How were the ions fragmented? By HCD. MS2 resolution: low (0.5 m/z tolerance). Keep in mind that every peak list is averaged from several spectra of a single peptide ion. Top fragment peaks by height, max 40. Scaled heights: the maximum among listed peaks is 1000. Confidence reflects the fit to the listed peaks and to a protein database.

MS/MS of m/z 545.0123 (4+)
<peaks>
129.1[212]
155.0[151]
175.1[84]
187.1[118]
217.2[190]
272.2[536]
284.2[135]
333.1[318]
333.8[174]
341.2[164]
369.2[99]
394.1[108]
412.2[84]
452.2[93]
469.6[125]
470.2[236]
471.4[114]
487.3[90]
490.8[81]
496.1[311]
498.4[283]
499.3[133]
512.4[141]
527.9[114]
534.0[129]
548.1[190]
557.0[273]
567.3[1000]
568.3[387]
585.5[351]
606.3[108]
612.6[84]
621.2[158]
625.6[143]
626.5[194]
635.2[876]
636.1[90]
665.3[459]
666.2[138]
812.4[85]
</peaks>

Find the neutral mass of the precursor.
2176.020 Da; that is (m/z − 1.00728) times 4.

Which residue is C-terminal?
R, that is, arginine.

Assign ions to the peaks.
y1 175.1
y2 272.2
y5 665.3
y6 812.4
b2^2 129.1
b10^2 557.0
b11^2 606.3
b12^2 635.2
y3-98 341.2
y4-98 470.2
y5-98 567.3
b3-17 369.2
b10-18^2 548.1
a4 487.3
y5^2 or b9^3 333.1
y5+i 666.2

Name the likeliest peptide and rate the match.
KKEEEKGPADVGPFPES[Phospho]PR, confident